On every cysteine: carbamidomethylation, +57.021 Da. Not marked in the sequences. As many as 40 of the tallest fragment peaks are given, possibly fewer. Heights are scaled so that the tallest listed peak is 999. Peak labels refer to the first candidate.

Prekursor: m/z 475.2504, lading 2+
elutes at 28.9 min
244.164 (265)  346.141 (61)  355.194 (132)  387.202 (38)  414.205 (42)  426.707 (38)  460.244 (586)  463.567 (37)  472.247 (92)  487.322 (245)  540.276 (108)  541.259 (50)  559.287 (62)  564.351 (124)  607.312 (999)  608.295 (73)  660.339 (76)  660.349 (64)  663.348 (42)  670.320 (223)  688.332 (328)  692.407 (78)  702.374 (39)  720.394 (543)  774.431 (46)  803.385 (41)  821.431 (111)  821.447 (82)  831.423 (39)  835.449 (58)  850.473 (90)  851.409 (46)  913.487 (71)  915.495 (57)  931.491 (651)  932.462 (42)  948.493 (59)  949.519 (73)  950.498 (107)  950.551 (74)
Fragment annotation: y2 at 244.164, y4 at 460.244, y5 at 607.312, y6 at 720.394, y7 at 821.447, b7 at 803.385, y3-18 at 355.194, y6-18 at 702.374, b4-18 at 472.247, b5-18 at 559.287, b6-18 at 688.332
Top candidate: QTLFSEPK [very likely, 90%]
Calculated mass: 948.4916 Da | Bonds covered: 6 of 7 | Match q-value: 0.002 | Order not fixed by the main ion series: S5-E6

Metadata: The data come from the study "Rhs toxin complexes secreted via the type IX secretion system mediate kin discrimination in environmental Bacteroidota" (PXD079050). In terms of species, the sample is from Chryseobacterium nematophagum. The sample: material: culture supernatant (secreted proteins); time: overnight culture; extract: TCA precipitation. Cleaved with trypsin. The instrument used was timsTOF HT.